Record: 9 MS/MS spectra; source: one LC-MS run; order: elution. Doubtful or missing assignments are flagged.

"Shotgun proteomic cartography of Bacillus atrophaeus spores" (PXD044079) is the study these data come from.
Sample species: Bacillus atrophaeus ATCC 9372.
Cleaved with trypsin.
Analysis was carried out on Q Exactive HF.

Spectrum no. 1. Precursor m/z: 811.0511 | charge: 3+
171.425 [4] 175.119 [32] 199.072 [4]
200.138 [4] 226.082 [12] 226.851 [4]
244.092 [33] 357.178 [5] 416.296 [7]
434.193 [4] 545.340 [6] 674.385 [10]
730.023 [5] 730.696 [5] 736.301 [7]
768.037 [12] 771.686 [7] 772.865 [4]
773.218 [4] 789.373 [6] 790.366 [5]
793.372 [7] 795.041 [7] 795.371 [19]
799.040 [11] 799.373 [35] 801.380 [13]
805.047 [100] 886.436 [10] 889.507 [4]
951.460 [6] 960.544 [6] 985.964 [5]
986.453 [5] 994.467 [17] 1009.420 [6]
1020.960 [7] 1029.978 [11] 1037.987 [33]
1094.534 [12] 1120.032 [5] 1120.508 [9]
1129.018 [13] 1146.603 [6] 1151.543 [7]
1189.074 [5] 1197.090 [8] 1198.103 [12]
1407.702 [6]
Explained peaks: none made
Best candidate: unknown

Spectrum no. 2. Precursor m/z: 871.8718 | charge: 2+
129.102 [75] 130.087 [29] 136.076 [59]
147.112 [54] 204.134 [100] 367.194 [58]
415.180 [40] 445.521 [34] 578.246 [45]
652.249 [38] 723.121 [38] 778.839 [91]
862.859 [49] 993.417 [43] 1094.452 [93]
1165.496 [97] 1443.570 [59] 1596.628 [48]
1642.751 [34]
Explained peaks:
* 147.112 = y_1
* 204.134 = y_2
* 367.194 = y_3
* 993.417 = y_9
* 1094.452 = y_10
* 1165.496 = y_11
* 1443.570 = y_13
* 778.839 = y_14++
* 415.180 = b_4
* 578.246 = b_5
* 1596.628 = b_15
* 129.102 = y_1-H2O
* 130.087 = y_1-NH3
* 862.859 = p-H2O++
* 136.076 = immonium Y
Best candidate: ADIDYATSEADTTYGK and a sodium ion in place of a proton (+21.982 Da), position not fixed by the fragments
Est. probability: 90%

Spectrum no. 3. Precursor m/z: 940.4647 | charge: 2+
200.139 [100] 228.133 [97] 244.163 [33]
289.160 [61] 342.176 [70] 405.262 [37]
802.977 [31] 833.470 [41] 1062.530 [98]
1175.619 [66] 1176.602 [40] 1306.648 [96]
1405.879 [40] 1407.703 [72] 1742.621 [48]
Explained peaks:
* 833.470 = y_7
* 1062.530 = y_9
* 1175.619 = y_10
* 1306.648 = y_11
* 1407.703 = y_12
* 228.133 = b_2
* 342.176 = b_3
* 200.139 = a_2
Best candidate: NINMTMINN[Deamidated]TNTELKK
Est. probability: 80%
Alternative assignments: NINMTMIN[Deamidated]NTNTELKK (5%)

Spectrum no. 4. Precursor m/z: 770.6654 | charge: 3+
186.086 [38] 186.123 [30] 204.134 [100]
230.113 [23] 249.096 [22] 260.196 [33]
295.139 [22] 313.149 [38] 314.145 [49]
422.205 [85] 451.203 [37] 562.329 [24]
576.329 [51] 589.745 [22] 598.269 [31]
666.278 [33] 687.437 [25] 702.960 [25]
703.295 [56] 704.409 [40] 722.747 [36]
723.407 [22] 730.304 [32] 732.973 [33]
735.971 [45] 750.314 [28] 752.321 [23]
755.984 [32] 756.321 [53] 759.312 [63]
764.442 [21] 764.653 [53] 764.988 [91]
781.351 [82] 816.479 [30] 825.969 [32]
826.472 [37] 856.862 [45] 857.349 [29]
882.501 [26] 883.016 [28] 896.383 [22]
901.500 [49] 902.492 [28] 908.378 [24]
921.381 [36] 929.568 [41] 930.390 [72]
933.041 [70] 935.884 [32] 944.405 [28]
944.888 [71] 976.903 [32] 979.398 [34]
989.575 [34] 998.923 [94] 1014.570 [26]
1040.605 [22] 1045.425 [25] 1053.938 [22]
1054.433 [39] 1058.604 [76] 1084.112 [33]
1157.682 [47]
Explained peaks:
* 204.134 = y_2
* 422.205 = y_4
* 781.351 = y_7
* 944.405 = y_8
* 856.862 = y_15++
* 930.390 = y_16++
* 998.923 = y_17++
* 666.278 = y_17+++
* 186.086 = b_2
* 314.145 = b_3
* 451.203 = b_4
* 598.269 = b_5
* 979.398 = b_8
* 589.745 = b_10++
* 944.888 = b_16++
* 1053.938 = b_18++
* 186.123 = y_2-H2O
* 921.381 = y_16-H2O++
* 1054.433 = y_18-NH3++
* 756.321 = b_13-H2O++
* 935.884 = b_16-H2O++
* 1045.425 = b_18-NH3++
* 764.653 = p-H2O+++
* 764.988 = p-NH3+++
* 230.113 = internal-QT
Best candidate: NAQHFIETAQTSYPFDSMGK plus a calcium ion in place of two protons (+37.947 Da), site not determined
Est. probability: 90%

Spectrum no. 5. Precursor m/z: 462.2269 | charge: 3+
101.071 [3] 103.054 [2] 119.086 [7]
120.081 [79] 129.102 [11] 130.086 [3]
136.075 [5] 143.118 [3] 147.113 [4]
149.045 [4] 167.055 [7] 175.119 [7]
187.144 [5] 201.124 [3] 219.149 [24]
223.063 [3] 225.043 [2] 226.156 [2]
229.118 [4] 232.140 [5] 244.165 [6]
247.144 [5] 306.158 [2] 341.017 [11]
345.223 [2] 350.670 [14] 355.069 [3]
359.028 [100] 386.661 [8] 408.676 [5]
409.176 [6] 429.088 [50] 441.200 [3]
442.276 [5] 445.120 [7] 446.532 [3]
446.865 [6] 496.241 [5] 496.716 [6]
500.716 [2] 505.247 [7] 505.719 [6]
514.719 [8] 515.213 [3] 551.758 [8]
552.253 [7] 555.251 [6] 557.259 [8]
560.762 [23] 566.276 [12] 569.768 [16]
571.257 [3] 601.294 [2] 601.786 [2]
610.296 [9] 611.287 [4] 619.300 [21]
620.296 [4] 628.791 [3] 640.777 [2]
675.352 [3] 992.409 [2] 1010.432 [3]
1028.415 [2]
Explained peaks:
* 147.113 = y_1
* 244.165 = y_2
* 505.247 = y_9++
* 569.768 = y_10++
* 619.300 = y_11++
* 247.144 = b_2
* 1028.415 = b_9
* 129.102 = y_1-H2O
* 130.086 = y_1-NH3
* 226.156 = y_2-H2O
* 496.241 = y_9-H2O++
* 560.762 = y_10-H2O++
* 610.296 = y_11-H2O++
* 219.149 = a_2
* 120.081 = immonium F
Best candidate: FVEVLEESGLPK with a calcium ion in place of two protons (+37.947 Da); the site is not settled
Est. probability: 90%

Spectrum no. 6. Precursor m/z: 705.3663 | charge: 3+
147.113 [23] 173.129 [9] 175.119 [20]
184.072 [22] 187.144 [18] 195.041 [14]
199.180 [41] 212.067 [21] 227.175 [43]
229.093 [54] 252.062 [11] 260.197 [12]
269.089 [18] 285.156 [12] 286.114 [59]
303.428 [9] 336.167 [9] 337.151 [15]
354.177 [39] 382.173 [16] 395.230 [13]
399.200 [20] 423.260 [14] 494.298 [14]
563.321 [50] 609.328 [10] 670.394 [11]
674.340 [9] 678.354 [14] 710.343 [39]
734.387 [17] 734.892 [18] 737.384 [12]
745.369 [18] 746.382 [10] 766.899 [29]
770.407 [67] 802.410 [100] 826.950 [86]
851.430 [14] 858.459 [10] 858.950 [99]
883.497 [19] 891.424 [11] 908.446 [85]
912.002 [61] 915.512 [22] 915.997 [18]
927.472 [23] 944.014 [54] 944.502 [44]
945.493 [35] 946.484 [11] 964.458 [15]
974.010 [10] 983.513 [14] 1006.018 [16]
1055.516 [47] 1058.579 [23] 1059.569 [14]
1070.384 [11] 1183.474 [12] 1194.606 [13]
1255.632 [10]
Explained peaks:
* 147.113 = y_1
* 260.197 = y_2
* 423.260 = y_3
* 494.298 = y_4
* 609.328 = y_5
* 737.384 = y_6
* 851.430 = y_7
* 908.446 = y_8
* 1055.516 = y_9
* 1255.632 = y_11
* 674.340 = b_6
* 745.369 = b_7
* 858.459 = b_8
* 945.493 = b_9
* 1058.579 = b_10
* 891.424 = y_8-NH3
* 927.472 = b_9-H2O
Best candidate: LKSTDEALSLFGNQDAYLK at M+1
Est. probability: 99%
Share of listed intensity explained: 22%
Backbone bonds with an ion: 13 of 18

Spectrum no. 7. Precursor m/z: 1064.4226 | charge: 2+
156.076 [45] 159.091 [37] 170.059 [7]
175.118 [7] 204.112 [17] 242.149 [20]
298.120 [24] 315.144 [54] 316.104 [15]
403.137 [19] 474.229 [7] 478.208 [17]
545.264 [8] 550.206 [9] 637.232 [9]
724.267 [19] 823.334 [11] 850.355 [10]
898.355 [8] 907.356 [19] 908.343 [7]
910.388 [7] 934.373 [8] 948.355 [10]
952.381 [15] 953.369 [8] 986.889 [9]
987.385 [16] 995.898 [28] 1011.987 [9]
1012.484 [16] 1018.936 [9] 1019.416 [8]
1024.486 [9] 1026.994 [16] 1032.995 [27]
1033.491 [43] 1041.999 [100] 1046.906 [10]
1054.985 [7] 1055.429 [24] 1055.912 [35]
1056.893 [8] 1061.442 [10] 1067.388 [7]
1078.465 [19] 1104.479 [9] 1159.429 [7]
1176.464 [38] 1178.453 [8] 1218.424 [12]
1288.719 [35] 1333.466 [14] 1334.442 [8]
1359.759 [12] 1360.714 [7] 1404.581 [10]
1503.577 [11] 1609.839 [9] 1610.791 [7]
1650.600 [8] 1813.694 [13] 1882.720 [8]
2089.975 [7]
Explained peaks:
* 156.076 = y_1
* 316.104 = y_2
* 403.137 = y_3
* 550.206 = y_4
* 637.232 = y_5
* 724.267 = y_6
* 823.334 = y_7
* 952.381 = y_8
* 1333.466 = y_11
* 1503.577 = y_13
* 1813.694 = y_15
* 907.356 = y_15++
* 315.144 = b_2
* 478.208 = b_3
* 948.355 = b_7
* 1061.442 = b_8
* 1176.464 = b_9
* 1404.581 = b_11
* 934.373 = y_8-H2O
* 898.355 = y_15-H2O++
* 298.120 = b_2-NH3
* 1159.429 = b_9-NH3
* 1055.429 = p-H2O++
* 1055.912 = p-NH3++
* 159.091 = immonium W
Best candidate: WQYFGIDLDEVSSFSC[Carbamidomethyl]H plus a calcium ion in place of two protons (+37.947 Da), site not determined
Est. probability: 90%

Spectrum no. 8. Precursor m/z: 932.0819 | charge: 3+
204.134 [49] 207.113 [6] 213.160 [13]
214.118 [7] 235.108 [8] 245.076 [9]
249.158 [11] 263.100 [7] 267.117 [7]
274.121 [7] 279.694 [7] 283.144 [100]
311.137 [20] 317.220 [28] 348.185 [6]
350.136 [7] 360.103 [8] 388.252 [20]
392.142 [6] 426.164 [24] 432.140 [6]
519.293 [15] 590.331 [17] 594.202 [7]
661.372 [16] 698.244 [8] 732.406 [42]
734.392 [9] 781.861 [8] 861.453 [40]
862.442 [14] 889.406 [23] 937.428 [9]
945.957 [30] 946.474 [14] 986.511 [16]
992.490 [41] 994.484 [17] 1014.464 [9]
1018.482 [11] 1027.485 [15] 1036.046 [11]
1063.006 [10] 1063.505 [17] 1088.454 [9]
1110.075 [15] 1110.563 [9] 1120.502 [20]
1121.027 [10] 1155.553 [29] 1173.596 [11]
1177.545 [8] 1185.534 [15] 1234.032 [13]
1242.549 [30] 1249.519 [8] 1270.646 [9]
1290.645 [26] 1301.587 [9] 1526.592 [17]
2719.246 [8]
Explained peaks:
* 204.134 = y_2
* 317.220 = y_3
* 388.252 = y_4
* 519.293 = y_5
* 590.331 = y_6
* 661.372 = y_7
* 732.406 = y_8
* 1014.464 = y_10
* 1177.545 = y_11
* 1290.645 = y_12
* 781.861 = y_15++
* 889.406 = y_17++
* 945.957 = y_18++
* 1027.485 = y_19++
* 1063.006 = y_20++
* 1120.502 = y_21++
* 1242.549 = y_23++
* 311.137 = b_2
* 426.164 = b_3
* 937.428 = y_18-NH3++
* 1018.482 = y_19-H2O++
* 1234.032 = y_23-NH3++
* 283.144 = a_2
* 207.113 = internal-AY-CO
* 214.118 = internal-AAA
* 235.108 = internal-AY
* 245.076 = internal-DE
* 263.100 = internal-FD
* 274.121 = internal-AAM
* 350.136 = internal-DAY
* 360.103 = internal-DED
* 392.142 = internal-FDE
* 1063.505 = y_20++ isotope
Best candidate: YFDEDAYLSQSGQLYMEAAAMALGK with a sodium ion in place of a proton (+21.982 Da) (unlocalised)
Est. probability: 90%

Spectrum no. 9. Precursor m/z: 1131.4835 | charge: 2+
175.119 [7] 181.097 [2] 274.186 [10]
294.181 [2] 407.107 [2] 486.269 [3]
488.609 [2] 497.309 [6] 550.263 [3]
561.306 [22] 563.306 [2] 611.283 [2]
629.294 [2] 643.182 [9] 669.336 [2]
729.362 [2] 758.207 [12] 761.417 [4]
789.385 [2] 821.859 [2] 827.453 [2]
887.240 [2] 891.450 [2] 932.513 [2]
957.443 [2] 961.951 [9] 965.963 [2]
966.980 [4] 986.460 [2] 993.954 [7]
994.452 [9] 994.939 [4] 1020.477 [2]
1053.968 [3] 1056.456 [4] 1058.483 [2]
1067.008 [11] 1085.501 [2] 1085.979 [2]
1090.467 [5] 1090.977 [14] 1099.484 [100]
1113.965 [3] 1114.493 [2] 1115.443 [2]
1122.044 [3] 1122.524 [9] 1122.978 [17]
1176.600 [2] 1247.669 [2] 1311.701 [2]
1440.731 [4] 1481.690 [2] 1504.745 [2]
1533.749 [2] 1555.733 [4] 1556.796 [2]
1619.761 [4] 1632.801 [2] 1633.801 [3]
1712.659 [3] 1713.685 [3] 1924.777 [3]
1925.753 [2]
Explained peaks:
* 175.119 = y_1
* 274.186 = y_2
* 550.263 = y_4
* 891.450 = y_7
* 1504.745 = y_12
* 1619.761 = y_13
* 993.954 = y_16++
* 407.107 = b_3
* 643.182 = b_5
* 758.207 = b_6
* 887.240 = b_7
* 486.269 = y_4-CH4SO
* 961.951 = y_16-CH4SO++
* 1924.777 = b_16-CH4SO
* 1099.484 = p-CH4SO++
* 1122.978 = p-NH3++
* 994.452 = y_16++ isotope
Best candidate: C[Carbamidomethyl]DMVDDEELLELVEM[Oxidation]EVR plus a sodium ion in place of a proton (+21.982 Da), site not determined
Est. probability: 90%